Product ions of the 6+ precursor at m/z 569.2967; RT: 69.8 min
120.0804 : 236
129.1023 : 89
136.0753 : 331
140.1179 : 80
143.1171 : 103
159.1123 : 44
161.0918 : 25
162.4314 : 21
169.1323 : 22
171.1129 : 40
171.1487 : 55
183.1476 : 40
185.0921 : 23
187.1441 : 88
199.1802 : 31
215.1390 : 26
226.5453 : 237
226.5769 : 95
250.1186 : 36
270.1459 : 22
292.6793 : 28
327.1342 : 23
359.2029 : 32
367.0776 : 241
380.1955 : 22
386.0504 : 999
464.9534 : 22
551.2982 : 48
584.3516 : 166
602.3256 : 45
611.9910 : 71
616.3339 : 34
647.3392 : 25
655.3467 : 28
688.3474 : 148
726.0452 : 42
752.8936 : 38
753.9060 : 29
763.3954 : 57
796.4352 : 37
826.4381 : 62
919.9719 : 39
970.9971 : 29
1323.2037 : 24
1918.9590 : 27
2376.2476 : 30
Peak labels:
- 584.3516: y5
- 292.6793: y5^2
- 796.4352: y7 +PD
- 752.8936: y13^2
- 826.4381: y14^2 +F
- 551.2982: y14^3
- 616.3339: b6
- 763.3954: b7 +F
- 655.3467: b12^2
- 380.1955: internal HLE
- 120.0804: Imm-F
- 136.0753: Imm-Y
What it could be:
- LKASTDFVGLNYYTSVFSNHLEKPDPSKPR (60%)
Neutral mass: 3409.737 Da

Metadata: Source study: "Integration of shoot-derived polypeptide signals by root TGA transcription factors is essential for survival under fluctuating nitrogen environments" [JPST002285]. organism=Arabidopsis thaliana. The enzyme used for digestion was trypsin. The measurements used Orbitrap Exploris 480 as the mass spectrometer and HCD for fragmentation.